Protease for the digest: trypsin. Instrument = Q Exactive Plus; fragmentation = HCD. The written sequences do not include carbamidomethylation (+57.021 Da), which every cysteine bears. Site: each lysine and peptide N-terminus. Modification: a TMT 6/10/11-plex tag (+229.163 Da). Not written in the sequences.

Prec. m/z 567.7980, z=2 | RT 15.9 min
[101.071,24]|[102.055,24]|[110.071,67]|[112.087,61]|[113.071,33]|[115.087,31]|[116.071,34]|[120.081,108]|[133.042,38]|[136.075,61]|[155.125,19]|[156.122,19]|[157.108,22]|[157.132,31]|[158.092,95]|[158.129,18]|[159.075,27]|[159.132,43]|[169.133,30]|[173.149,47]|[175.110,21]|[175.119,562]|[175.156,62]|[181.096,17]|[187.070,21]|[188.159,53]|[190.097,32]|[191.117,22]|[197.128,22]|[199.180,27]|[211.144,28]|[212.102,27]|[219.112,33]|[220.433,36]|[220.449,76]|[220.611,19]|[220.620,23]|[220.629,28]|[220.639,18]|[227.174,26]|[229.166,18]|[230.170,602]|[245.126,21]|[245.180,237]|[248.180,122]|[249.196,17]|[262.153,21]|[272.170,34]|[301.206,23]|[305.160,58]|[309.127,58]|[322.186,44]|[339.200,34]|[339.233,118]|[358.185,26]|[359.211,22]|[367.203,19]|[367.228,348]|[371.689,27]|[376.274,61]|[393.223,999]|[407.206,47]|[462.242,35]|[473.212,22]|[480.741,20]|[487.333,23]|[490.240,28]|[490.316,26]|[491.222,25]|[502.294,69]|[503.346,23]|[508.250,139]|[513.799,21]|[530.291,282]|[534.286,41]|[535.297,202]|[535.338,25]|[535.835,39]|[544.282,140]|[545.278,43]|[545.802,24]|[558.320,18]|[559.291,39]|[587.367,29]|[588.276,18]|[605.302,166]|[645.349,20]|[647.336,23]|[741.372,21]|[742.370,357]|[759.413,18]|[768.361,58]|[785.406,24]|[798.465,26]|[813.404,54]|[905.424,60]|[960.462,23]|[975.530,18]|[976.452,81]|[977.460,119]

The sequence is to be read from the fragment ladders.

For the precursor at m/z 567.7980 in charge state 2+, the neutral mass is 1133.581 Da.

y series, C-terminal end first, starting from the mass of water plus a proton (19.018):
y1 175.119: +156.101 = R
y2 322.186: +147.067 = F
y3 393.223: +71.037 = A
y4 508.250: +115.027 = a mass that would fit D
y5 605.302: +97.052 = P
y6 768.361: +163.059 = Y
Step from the final y ion to the whole peptide (MH+): 366.23 = H with the terminal +229.16

b series read N-terminus first; origin at a proton (1.007):
b1 367.228: +366.221 = H with the terminal +229.16
b2 530.291: +163.063 = Y
b4 742.370: +212.079 = possibly D + P
b5 813.404: +71.034 = A
From the last b ion to the whole peptide (MH+, less water): 303.17 = possibly F + R

So far the sequence reads HYP[gap 115.027]AFR, with masses in place of the unread parts.

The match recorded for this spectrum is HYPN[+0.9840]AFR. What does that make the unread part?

115.027: N[+0.9840], 115.027 by calculation
Total: 1133.582 Da calculated, 1133.581 Da from the precursor.

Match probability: 99%
Fragment assignments: 175.119 y1, 322.186 y2, 393.223 y3, 508.250 y4, 605.302 y5, 768.361 y6, 367.228 b1, 530.291 b2, 742.370 b4, 371.689 b4++, 813.404 b5, 407.206 b5++, 480.741 b6++, 157.108 y1-H2O, 158.092 y1-NH3, 305.160 y2-NH3, 490.240 y4-H2O, 491.222 y4-NH3, 588.276 y5-NH3, 339.233 a1, 502.294 a2, 785.406 a5, 159.075 int(N[+0.9840]A-CO), 187.070 int(N[+0.9840]A), 191.117 int(AF-CO), 219.112 int(AF), 110.071 immonium H, 112.087 immonium R-NH3, 120.081 immonium F, 136.075 immonium Y, 230.170 whole tag